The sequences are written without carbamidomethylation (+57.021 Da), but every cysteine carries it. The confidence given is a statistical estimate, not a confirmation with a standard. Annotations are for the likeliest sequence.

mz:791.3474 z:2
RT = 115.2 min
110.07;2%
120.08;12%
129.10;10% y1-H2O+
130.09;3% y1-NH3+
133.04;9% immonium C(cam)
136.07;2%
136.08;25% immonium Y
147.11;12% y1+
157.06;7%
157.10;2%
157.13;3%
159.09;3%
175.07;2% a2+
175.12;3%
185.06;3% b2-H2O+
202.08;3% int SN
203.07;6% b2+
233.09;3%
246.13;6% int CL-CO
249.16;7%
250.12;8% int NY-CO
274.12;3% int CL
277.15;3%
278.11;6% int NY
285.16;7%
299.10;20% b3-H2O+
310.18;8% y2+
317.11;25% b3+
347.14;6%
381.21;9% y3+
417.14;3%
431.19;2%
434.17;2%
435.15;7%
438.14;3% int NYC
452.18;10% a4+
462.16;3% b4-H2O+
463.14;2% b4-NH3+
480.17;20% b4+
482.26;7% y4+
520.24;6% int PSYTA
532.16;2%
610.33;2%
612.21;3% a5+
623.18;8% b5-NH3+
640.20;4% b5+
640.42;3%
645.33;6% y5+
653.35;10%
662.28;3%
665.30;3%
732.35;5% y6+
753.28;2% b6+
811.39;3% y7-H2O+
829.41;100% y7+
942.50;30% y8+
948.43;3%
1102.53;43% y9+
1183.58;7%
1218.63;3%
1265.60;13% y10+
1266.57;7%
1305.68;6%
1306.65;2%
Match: N[+0.9840]SNYCLPSYTAYK (85%); else NSN[+0.9840]YCLPSYTAYK (10%)
Calculated mass: 1580.6817 Da
Mass error: -0.9 ppm
Explained intensity: 77%
Cleavages seen: 11 of 12
Taxon: Homo sapiens
Residues whose order the peaks leave open: N1-S2

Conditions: The biological source of the sample is Homo sapiens. Sample conditions: strain: MCF7; material: cell line. Protein cleavage by trypsin. Acquired with HCD fragmentation.